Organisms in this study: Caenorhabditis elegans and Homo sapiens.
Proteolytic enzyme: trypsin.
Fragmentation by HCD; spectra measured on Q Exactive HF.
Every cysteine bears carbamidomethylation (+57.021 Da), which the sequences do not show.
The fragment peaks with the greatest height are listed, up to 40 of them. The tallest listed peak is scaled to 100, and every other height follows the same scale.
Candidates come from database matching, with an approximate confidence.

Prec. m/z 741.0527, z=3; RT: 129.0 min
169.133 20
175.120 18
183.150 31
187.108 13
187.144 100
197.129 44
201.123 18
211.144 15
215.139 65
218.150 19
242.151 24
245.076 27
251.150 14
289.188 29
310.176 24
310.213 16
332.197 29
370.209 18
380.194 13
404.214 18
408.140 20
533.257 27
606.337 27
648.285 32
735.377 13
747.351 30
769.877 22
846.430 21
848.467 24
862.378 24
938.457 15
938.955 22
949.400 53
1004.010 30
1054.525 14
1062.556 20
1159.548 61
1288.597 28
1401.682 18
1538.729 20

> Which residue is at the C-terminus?
K (lysine).

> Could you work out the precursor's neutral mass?
It is 2220.136 Da, since (m/z − 1.00728) × 3 gives that value.

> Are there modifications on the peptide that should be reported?
None to report.

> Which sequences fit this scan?
LTLQQVHIEPLSDVDEDAAK
Match probability: 99%
Other candidates: none in contention

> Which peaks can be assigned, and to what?
218.150 → y2+ +AK
289.188 → y3+ +A
404.214 → y4+ +D
533.257 → y5+ +E
648.285 → y6+ +D
747.351 → y7+ +V
862.378 → y8+ +D
949.400 → y9+ +S
1159.548 → y11+ +PL
1288.597 → y12+ +E
1401.682 → y13+ +I
1538.729 → y14+ +H
769.877 → y14++
1004.010 → y18++
1054.525 → y19++ +T
215.139 → b2+ +LT
201.123 → y2-NH3+
938.457 → y17-H2O++
938.955 → y17-NH3++
197.129 → b2-H2O+
310.213 → b3-H2O+
187.144 → a2+
735.377 → p-NH3+++
183.150 → int(PL-CO)
211.144 → int(PL)
242.151 → int(LQ)
245.076 → int(DE)
251.150 → int(HI)
370.209 → int(LQQ)
380.194 → int(HIE)